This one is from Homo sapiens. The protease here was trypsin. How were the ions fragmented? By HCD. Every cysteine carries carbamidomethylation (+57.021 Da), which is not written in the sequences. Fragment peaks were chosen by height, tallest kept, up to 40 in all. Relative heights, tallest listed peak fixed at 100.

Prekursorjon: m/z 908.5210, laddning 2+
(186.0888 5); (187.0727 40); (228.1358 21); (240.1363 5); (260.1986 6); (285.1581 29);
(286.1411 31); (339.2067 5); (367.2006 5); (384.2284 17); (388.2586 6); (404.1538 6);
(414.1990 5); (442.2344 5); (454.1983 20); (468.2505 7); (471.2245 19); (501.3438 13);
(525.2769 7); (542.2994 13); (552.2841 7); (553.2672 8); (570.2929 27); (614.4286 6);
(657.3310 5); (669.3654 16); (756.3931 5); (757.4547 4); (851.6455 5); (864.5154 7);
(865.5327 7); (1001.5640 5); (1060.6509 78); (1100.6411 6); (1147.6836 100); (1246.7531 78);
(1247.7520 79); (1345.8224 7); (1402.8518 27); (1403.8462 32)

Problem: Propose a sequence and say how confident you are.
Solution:
- GEVQGVVSPVSYLLQLK: confident, 99%

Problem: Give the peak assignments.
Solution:
| m/z | ion |
|---|---|
| 186.0888 | internal-QG |
| 187.0727 | b2 |
| 228.1358 | internal-VQ |
| 260.1986 | y2 |
| 285.1581 | internal-VQG |
| 286.1411 | b3 |
| 384.2284 | internal-VQGV |
| 388.2586 | y3 |
| 414.1990 | b4 |
| 454.1983 | b5-NH3 |
| 471.2245 | b5 |
| 501.3438 | y4 |
| 542.2994 | a6 |
| 552.2841 | b6-H2O |
| 553.2672 | b6-NH3 |
| 570.2929 | b6 |
| 614.4286 | y5 |
| 669.3654 | b7 |
| 756.3931 | b8 |
| 1060.6509 | y9 |
| 1147.6836 | y10 |
| 1246.7531 | y11 |
| 1247.7520 | y11 isotope |
| 1345.8224 | y12 |
| 1402.8518 | y13 |
| 1403.8462 | y13 isotope |

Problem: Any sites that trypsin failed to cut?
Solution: No.

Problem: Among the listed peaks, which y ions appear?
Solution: y2, y3, y4, y5, y9, y10, y11, y12 and y13.